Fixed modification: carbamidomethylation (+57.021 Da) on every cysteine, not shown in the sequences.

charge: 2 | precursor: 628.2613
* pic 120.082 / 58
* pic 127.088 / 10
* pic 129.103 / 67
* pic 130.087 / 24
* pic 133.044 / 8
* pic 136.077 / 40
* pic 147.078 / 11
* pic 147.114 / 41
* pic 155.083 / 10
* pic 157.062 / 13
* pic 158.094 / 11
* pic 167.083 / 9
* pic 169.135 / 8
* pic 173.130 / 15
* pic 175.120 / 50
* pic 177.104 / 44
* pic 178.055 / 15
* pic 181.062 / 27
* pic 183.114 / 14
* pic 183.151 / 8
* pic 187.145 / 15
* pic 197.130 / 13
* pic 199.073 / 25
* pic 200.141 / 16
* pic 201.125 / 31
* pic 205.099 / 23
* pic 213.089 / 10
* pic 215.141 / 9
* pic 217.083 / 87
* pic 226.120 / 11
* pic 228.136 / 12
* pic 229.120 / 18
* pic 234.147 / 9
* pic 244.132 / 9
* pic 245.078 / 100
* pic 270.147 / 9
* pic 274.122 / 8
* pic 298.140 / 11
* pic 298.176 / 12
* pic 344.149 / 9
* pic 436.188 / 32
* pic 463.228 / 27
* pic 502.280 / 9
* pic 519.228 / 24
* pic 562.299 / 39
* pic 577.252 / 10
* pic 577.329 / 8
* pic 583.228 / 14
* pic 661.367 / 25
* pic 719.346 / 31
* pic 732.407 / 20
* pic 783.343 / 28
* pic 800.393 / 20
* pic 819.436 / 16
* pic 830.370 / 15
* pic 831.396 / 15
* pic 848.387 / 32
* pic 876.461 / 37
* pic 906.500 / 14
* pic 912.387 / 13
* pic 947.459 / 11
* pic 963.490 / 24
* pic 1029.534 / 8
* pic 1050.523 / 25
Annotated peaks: 129.103 -> y1-H2O | 130.087 -> y1-NH3 | 133.044 -> C(cam) immonium | 147.114 -> y1 | 217.083 -> a2 | 245.078 -> b2 | 344.149 -> b3 | 436.188 -> y3 | 519.228 -> y4-CH4SO | 583.228 -> y4 | 719.346 -> y6-CH4SO | 783.343 -> y6 | 848.387 -> y7-CH4SO | 912.387 -> y7 | 947.459 -> y8-CH4SO
Possible sequences: {"DEVESLM(ox)CEK": "very strong, 99%"}
Precursor error: -2.2 ppm; Share of listed intensity explained: 37%; Cleavages seen: 6 of 9; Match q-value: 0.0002; Neutral mass: 1254.508 Da

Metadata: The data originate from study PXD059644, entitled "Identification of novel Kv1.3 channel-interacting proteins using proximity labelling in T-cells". The sample comes from Homo sapiens. The sample: strain: Jurkat clone E6-1; material: cells; medium: RPMI-1640 with 10% FBS. Digestion was done with trypsin. The mass spectrometer used for acquisition was Q Exactive. Processing: isotope clusters collapsed and converted to charge 1; other peaks left as measured.